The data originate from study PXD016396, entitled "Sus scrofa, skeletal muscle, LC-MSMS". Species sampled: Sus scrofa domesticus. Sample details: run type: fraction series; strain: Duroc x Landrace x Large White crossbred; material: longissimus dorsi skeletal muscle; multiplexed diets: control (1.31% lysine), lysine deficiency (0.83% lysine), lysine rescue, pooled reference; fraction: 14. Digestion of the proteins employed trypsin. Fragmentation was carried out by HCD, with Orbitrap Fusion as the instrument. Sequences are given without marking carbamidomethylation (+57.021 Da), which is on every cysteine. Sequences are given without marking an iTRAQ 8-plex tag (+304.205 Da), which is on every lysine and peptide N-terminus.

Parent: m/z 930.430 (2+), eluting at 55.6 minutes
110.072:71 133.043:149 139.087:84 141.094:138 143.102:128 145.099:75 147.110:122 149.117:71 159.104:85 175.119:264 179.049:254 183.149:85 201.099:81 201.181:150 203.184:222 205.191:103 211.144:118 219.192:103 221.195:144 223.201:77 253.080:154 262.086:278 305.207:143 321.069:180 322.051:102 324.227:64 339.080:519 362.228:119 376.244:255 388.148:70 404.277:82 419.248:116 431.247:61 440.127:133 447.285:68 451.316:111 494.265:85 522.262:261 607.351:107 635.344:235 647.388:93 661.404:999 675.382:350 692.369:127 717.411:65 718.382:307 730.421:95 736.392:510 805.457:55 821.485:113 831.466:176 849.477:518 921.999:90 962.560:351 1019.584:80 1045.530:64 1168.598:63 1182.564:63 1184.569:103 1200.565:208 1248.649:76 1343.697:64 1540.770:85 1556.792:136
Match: GCITIIGGGDTATCC
Certainty: 0.99
Not ruled out: none close
Modified residues: only the fixed ones
Theoretical neutral mass: 1858.8530 Da
Intensity explained: 40%
Cleavages seen: 11 of 14
Measured neutral mass: 1858.845 Da
Peak identities: 133.043 (Imm-C(cam)), 179.049 (y1), 321.069 (y2-H2O), 339.080 (y2), 362.228 (b1), 440.127 (y3), 494.265 (a2), 522.262 (b2), 607.351 (a3), 635.344 (b3), 718.382 (b4-H2O), 736.392 (b4), 821.485 (a5), 831.466 (b5-H2O), 849.477 (b5), 962.560 (b6), 1019.584 (b7), 1248.649 (b10)